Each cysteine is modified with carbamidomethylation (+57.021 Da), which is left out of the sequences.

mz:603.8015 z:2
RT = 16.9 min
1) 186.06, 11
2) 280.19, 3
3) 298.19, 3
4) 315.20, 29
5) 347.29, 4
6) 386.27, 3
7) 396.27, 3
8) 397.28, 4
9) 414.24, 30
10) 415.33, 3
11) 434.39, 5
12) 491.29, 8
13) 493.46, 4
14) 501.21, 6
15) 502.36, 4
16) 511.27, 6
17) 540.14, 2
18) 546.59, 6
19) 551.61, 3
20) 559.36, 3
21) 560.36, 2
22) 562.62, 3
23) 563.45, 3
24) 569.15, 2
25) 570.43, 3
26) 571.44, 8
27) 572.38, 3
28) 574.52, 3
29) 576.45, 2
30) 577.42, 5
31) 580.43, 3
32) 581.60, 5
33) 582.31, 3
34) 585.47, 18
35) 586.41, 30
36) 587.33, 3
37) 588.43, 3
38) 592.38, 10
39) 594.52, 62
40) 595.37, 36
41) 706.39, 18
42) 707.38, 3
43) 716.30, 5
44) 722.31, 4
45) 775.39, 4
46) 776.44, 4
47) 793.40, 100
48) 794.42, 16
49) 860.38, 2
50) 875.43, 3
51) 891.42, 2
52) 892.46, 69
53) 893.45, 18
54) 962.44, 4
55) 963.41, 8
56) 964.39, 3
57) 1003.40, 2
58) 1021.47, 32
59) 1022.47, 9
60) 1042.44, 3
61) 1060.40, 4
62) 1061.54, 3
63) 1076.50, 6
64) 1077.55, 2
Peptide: NAEVSNTGSSIK
Reliability: very strong
PTMs: none
Molecular formula: C48H83N15O21
Calculated mass: 1205.5888 Da
Mass error: -0.3 ppm
Matched intensity: 70%
Bond coverage: 9 of 11
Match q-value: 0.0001
Protein match: Carbonic anhydrase (CGI_10009059, K1QSG0)
Position in protein: 129-140
Observed mass: 1205.588 Da
Residues the ladder does not order: N1-A2, S10-I11
Peak annotations:
| m/z | ion |
|---|---|
| 347.29 | y3 |
| 434.39 | y4 |
| 491.29 | y5 |
| 592.38 | y6 |
| 706.39 | y7 |
| 793.40 | y8 |
| 892.46 | y9 |
| 1021.47 | y10 |
| 511.27 | y10++ |
| 186.06 | b2 |
| 315.20 | b3 |
| 414.24 | b4 |
| 501.21 | b5 |
| 716.30 | b7 |
| 860.38 | b9 |
| 1060.40 | b11 |
| 775.39 | y8-H2O |
| 875.43 | y9-NH3 |
| 298.19 | b3-NH3 |
| 396.27 | b4-H2O |
| 1042.44 | b11-H2O |
| 386.27 | a4 |
| 594.52 | p-H2O++ |
| 415.33 | b4 M+1 |
| 707.38 | y7 M+1 |
| 794.42 | y8 M+1 |
| 893.45 | y9 M+1 |
| 1022.47 | y10 M+1 |
| 1061.54 | b11 M+1 |

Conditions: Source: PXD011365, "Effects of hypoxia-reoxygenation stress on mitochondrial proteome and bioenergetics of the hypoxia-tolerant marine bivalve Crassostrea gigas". The sample was sourced from Magallana gigas. Recorded for this sample: material: gill mitochondria; extract: phosphoprotein-enriched mitochondrial proteins. The sample was digested using trypsin. The fragments were produced by CID. Expect fragment mass errors of up to 0.5 m/z.